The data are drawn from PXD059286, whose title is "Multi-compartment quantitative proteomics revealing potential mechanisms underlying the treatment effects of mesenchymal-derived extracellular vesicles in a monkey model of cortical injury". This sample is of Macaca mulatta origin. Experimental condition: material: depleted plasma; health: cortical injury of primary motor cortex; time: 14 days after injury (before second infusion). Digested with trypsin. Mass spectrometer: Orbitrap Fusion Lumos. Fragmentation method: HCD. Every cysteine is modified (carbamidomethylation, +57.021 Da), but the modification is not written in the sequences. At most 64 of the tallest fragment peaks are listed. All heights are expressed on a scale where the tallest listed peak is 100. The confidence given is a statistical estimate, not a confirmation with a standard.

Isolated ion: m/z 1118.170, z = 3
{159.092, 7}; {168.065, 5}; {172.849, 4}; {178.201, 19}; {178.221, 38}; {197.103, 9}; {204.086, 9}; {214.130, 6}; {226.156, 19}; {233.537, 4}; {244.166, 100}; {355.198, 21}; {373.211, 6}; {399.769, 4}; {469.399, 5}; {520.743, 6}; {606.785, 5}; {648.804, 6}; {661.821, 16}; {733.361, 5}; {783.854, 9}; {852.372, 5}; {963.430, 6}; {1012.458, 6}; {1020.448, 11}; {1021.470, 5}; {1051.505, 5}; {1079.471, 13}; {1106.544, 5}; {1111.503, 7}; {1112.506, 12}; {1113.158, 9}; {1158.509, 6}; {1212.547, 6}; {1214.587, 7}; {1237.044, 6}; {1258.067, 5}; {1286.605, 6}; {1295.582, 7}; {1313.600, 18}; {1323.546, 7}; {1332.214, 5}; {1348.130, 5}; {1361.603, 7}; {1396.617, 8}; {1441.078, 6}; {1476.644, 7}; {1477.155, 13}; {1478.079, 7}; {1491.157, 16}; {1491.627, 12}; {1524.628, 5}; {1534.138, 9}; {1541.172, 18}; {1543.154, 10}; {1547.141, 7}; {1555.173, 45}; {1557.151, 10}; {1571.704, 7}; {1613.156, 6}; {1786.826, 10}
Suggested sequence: GRPGPQTWCATTPNFDEDQRWGYCVEPK - very likely
Modifications: only the fixed ones
Chemical formula: C146H210N42O46S2
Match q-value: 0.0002
Stretches of unproven order: G1-R2, P3-W8, P13-D16, E17-D18, Q19-V25, P27-K28
Fragment ions:
{159.092, 7} [Imm-W]; {168.065, 5} [none]; {172.849, 4} [none]; {178.201, 19} [none]; {178.221, 38} [none]; {197.103, 9} [b2-NH3]; {204.086, 9} [none]; {214.130, 6} [b2]; {226.156, 19} [y2-H2O]; {233.537, 4} [none]; {244.166, 100} [y2]; {355.198, 21} [y3-H2O]; {373.211, 6} [y3]; {399.769, 4} [none]; {469.399, 5} [none]; {520.743, 6} [b9++]; {606.785, 5} [b11++]; {648.804, 6} [b12-NH3++]; {661.821, 16} [y10++]; {733.361, 5} [none]; {783.854, 9} [y12++]; {852.372, 5} [none]; {963.430, 6} [none]; {1012.458, 6} [none]; {1020.448, 11} [y16++]; {1021.470, 5} [none]; {1051.505, 5} [none]; {1079.471, 13} [none]; {1106.544, 5} [none]; {1111.503, 7} [b10]; {1112.506, 12} [prec-NH3+++]; {1113.158, 9} [none]; {1158.509, 6} [none]; {1212.547, 6} [b11]; {1214.587, 7} [none]; {1237.044, 6} [y20++]; {1258.067, 5} [none]; {1286.605, 6} [none]; {1295.582, 7} [b12-H2O]; {1313.600, 18} [b12]; {1323.546, 7} [none]; {1332.214, 5} [none]; {1348.130, 5} [none]; {1361.603, 7} [none]; {1396.617, 8} [none]; {1441.078, 6} [none]; {1476.644, 7} [none]; {1477.155, 13} [none]; {1478.079, 7} [none]; {1491.157, 16} [none]; {1491.627, 12} [none]; {1524.628, 5} [none]; {1534.138, 9} [none]; {1541.172, 18} [none]; {1543.154, 10} [none]; {1547.141, 7} [none]; {1555.173, 45} [b26++]; {1557.151, 10} [none]; {1571.704, 7} [none]; {1613.156, 6} [none]; {1786.826, 10} [b16]